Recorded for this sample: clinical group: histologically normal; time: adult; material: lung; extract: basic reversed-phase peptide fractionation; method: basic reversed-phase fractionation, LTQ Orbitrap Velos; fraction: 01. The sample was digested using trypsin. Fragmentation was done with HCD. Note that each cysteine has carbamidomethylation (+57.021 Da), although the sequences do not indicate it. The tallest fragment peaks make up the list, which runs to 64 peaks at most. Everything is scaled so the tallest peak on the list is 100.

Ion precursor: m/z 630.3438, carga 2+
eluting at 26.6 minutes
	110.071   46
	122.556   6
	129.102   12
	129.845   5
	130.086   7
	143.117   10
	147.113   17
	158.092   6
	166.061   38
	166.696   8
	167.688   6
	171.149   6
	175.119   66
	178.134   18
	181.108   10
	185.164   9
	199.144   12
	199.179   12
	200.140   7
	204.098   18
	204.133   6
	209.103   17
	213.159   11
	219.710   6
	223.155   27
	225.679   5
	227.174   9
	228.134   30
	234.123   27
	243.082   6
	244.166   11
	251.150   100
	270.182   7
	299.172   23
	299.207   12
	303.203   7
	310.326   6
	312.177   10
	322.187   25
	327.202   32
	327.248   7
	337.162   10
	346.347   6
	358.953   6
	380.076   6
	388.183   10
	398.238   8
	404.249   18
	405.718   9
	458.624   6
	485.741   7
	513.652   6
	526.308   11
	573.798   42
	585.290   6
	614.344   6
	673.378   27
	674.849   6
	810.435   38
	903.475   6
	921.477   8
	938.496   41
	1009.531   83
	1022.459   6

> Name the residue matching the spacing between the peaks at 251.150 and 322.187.
That is a gap of 71.037, so it matches alanine (A) (residue mass 71.037).

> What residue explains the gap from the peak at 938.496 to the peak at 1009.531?
Between the peaks lies a gap of 71.035, matching alanine (A), for which the residue mass is 71.037.

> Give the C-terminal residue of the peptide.
R = arginine.

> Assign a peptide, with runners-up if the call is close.
LHAQHFTLHR
Reliability: firm, 99%
Close rivals: nothing close

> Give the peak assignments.
110.071 is immonium H, 158.092 is y1-NH3, 175.119 is y1, 181.108 is internal HA-CO, 209.103 is internal HA, 223.155 is a2, 251.150 is b2, 312.177 is y2, 322.187 is b3, 337.162 is internal HAQ, 405.718 is y6 2+, 526.308 is y4, 573.798 is y9 2+, 673.378 is y5, 810.435 is y6, 938.496 is y7, 1009.531 is y8

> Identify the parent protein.
Multimerin-2 (MMRN2, Q9H8L6), residues 315 to 324.

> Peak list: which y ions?
y1, y2, y4, y5, y6, y7, y8 and y9.

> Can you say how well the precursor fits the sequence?
Error in ppm: +3.7 (calculated m/z 630.3414).